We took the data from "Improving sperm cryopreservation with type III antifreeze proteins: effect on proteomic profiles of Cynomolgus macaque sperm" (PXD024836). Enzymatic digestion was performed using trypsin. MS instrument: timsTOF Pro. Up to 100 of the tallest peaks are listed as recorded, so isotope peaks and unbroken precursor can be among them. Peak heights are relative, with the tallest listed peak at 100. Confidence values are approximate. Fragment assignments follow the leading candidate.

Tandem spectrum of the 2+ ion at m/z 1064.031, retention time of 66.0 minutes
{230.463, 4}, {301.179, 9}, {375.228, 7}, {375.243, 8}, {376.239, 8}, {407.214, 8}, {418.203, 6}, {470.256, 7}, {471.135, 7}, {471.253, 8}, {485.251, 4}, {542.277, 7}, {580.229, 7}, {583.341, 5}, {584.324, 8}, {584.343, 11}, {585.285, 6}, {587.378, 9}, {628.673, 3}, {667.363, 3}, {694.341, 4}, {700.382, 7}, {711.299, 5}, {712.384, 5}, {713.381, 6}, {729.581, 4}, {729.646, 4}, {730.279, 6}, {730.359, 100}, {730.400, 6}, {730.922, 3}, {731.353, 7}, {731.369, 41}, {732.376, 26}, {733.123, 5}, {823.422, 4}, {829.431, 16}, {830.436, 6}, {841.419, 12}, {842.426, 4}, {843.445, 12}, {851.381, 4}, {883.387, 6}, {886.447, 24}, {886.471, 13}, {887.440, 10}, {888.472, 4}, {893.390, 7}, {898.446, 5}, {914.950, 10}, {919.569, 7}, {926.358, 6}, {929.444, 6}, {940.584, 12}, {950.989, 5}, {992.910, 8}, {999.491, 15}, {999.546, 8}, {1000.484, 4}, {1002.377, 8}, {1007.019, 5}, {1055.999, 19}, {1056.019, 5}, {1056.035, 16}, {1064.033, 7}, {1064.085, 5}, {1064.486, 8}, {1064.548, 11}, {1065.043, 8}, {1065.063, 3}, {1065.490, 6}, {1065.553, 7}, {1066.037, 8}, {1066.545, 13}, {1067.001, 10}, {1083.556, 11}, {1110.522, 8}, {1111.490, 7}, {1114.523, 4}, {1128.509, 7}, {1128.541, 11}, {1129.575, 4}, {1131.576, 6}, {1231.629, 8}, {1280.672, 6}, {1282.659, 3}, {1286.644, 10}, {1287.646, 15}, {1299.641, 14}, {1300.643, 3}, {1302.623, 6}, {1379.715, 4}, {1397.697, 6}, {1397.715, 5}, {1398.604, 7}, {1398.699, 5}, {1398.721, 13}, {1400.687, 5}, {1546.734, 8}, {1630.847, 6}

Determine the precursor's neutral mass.
Neutral mass: 2126.047 Da; formula: (m/z − 1.00728) × 2.

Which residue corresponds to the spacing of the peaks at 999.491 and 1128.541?
The residue matching the gap of 129.050 is glutamate (E), residue mass 129.043.

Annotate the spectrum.
y3 (375.228) | y6 (730.359) | y7 (829.431) | y8 (886.471) | y9 (999.546) | y12 (1286.644) | y18++ (1007.019) | b4 (470.256) | b5 (583.341) | b6 (712.384) | b7 (841.419) | b8 (898.446) | b9 (999.491) | b10 (1128.541) | b13 (1397.715) | y13-H2O (1397.697) | b7-H2O (823.422) | b10-H2O (1110.522) | b10-NH3 (1111.490) | b13-H2O (1379.715) | prec++ (1064.033) | y7 isotope (830.436) | b7 isotope (842.426) | y12 isotope (1287.646) | y13-H2O isotope (1398.699)

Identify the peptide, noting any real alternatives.
1. NLELLEEGTELGVPEESLR, 99%

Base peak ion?
The peak at m/z 730.359 is y6: the last 6 residues (PEESLR), charge 1+.

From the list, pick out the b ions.
b4, b5, b6, b7, b8, b9, b10 and b13.

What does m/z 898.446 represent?
The ion at m/z 898.446 is b8, corresponding to the first 8 residues (NLELLEEG), charge 1+.